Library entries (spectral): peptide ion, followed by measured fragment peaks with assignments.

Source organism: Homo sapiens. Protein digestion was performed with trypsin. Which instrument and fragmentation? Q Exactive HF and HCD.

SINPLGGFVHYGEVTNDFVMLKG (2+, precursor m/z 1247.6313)
-----
173.128	5 (a2)
175.119	2
183.149	2
201.123	5 (b2)
260.197	2
272.172	3
297.156	2 (b3-H2O)
303.412	3
315.167	7 (b3)
325.187	3 (int. INP)
326.208	8
343.235	4
369.224	2
412.220	4 (b4)
442.304	4
472.259	3 (int. PLGGF)
571.324	3 (int. PLGGFV)
586.295	2
589.371	12
685.367	2
708.385	2
752.871	3
768.402	2 (b8-H2O)
769.391	3 (b8-NH3)
786.413	5 (b8)
802.409	2
818.446	3
819.424	2
867.465	2 (b9-H2O)
871.439	3
875.947	2
885.483	4 (b9)
904.461	5
916.393	2
919.485	6
932.965	7
950.986	2
973.987	2
989.502	2
994.536	3
1018.570	5
1022.541	11 (b10)
1029.028	5
1038.034	35
1086.553	5
1095.057	15
1108.066	5
1108.554	4
1131.071	4
1147.599	3
1157.089	4
1162.524	3
1163.568	2
1177.606	3
1183.639	2
1185.616	10 (b11)
1186.603	18
1187.071	3
1193.580	2
1195.120	100 (y22-H2O++)
1201.606	2 (b22-NH3++)
1202.609	3
1204.620	20
1211.588	2
1229.620	2
1238.125	4
1238.616	6 (parent-H2O++)
1242.623	2 (b12)
1276.583	2
1343.703	6
1358.665	2
1367.687	20
1371.672	5 (b13)
1393.686	2
1458.720	2
1459.745	2
1470.728	5 (b14)
1486.715	7
1487.683	3
1504.748	29
1522.699	2
1571.790	3 (b15)
1603.814	13
1616.817	2
1633.775	2
1732.883	3
1750.891	4
1765.890	2
1800.867	11 (b17)
1801.845	5
1807.913	9
1846.908	3
1864.937	15
1865.903	8
1947.944	5 (b18)
1948.906	3
1978.010	4
2046.999	5 (b19)
2064.031	3
2075.065	7
-----
Confidence: confident, 99%